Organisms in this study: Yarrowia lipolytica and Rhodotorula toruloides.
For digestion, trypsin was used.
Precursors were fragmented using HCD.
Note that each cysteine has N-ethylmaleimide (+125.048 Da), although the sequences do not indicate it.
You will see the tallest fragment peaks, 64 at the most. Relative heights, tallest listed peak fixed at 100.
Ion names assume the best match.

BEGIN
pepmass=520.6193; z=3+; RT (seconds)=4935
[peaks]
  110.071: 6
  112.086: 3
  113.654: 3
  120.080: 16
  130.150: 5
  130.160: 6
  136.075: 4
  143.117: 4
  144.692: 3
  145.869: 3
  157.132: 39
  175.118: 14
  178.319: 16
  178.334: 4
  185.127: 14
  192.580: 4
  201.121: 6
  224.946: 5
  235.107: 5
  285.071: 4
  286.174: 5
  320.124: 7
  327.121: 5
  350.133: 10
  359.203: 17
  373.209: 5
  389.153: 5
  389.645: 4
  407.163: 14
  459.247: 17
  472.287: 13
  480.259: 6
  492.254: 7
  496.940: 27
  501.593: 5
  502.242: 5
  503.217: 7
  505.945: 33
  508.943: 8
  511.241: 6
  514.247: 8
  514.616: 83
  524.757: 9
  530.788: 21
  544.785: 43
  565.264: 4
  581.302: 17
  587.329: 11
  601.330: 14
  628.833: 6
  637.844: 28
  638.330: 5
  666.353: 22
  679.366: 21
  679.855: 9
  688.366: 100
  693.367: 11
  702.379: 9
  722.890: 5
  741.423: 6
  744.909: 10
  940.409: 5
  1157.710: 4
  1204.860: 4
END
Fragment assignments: 688.37 = y(13)++; 514.62 = precursor-H2O+++; 157.13 = a(2); 637.84 = y(12)++; 496.94 = y(14)+++; 679.37 = y(13)-H2O++; 459.25 = y(13)+++; 581.30 = y(11)++; 359.20 = y(3); 175.12 = y(1); 185.13 = b(2); 472.29 = y(4); 744.91 = y(14)++; 524.76 = y(10)++; 679.86 = y(13)-NH3++; 628.83 = y(12)-H2O++; 286.17 = b(3); 112.09 = immonium R-NH3
Potential peptides:
  ALTLLVPVGGELPSR with a calcium ion in place of two protons (+37.947 Da); the site is not settled (confidence 0.90)